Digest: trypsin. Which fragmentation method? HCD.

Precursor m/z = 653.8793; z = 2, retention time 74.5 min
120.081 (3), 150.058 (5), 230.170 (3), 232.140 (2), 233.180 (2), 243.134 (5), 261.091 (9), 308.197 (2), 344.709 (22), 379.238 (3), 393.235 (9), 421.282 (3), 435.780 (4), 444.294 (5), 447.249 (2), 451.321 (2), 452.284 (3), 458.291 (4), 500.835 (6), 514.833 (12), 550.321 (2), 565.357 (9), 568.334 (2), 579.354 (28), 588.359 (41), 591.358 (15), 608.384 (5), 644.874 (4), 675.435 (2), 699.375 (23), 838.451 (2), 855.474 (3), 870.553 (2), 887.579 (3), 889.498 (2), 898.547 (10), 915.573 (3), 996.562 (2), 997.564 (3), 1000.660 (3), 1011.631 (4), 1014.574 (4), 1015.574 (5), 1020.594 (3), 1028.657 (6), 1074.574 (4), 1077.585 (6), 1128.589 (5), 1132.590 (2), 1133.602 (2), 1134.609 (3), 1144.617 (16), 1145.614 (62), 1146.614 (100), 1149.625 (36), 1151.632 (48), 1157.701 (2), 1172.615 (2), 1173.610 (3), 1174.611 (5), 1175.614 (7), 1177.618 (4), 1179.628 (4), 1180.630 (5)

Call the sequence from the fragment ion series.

Precursor (2+) at m/z 653.8793: neutral mass 1305.744 Da.

y series, read from the C-terminus, beginning at water plus a proton (19.018):
y1 150.058: +131.040 = M
y(n) 699.375: +549.317 = residues left unassigned
y(n) 855.474: +156.099 = R
Last y ion to whole peptide (MH+): 451.28 = F with the terminal +304.21

b ions: N-terminus first, starting mass one proton (1.007):
b1 452.284: +451.277 = F with the terminal +304.21
b2 608.384: +156.100 = R
b(n) 915.573: +307.189 = residues left unassigned
b(n) 1028.657: +113.084 = L/I
b(n) 1157.701: +129.044 = E
Step from the last b ion to MH+ less water: 131.04 = M

Result: (+304.21)-FR[307.189 Da]LEM, incomplete where a mass is shown. L stands for leucine or isoleucine, which have the same mass.

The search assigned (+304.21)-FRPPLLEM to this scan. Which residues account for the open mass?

- PPL: calculated 307.190, observed 307.189
Its calculated mass is 1305.744 Da, and the precursor gives 1305.744.

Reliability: 95%
Peaks accounted for: {"imm(F)": 120.081, "y1": 150.058, "y2-H2O": 261.091, "int(PPL)": 308.197, "b4-NH3²⁺": 393.235, "int(PPLL)": 421.282, "b1": 452.284, "b5²⁺": 458.291, "b6²⁺": 514.833, "int(PPLLE)": 550.321, "b7²⁺": 579.354, "b2-NH3": 591.358, "b2": 608.384, "parent-H2O²⁺": 644.874, "y6": 699.375, "y7-NH3": 838.451, "y7": 855.474, "a5": 887.579, "b5-NH3": 898.547, "b5": 915.573, "a6": 1000.660, "b6-NH3": 1011.631, "b6": 1028.657, "b7": 1157.701}